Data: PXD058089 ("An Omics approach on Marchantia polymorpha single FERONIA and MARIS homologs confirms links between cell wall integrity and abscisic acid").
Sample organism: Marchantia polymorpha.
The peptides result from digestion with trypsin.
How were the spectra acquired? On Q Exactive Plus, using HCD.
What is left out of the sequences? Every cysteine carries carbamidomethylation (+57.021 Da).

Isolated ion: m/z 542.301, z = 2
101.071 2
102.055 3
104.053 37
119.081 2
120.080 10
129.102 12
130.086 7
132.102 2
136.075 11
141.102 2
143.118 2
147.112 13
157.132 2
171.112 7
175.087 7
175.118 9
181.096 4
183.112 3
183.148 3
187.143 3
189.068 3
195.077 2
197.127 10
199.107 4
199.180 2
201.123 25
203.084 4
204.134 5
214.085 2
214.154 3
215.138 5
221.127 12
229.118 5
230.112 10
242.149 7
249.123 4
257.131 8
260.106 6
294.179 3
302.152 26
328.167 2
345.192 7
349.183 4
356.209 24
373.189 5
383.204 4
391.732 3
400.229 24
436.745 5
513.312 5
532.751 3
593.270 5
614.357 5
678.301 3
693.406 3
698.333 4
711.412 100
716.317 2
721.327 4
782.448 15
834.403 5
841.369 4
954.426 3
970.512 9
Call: LGMAPTIPGAR
Est. probability: 99%
Other candidates: nothing close
Elemental formula: C47H82N14O13S; Calculated monoisotopic mass: 1082.5906 Da; Matched intensity: 60%; Backbone bonds with an ion: 8 of 10
Annotation: {"imm(M)": 104.053, "a2": 143.118, "b2": 171.112, "y1": 175.118, "int(PT-H2O)": 181.096, "int(TI-CO)": 187.143, "int(GM)": 189.068, "int(TI-H2O)": 197.127, "int(PT)": 199.107, "int(MA)": 203.084, "int(TI)": 215.138, "int(GMA)": 260.106, "b3": 302.152, "a4": 345.192, "y7++": 356.209, "b4": 373.189, "y4-NH3": 383.204, "y8++": 391.732, "y4": 400.229, "y5": 513.312, "y6": 614.357, "y7-H2O": 693.406, "y7": 711.412, "y8": 782.448, "y10": 970.512}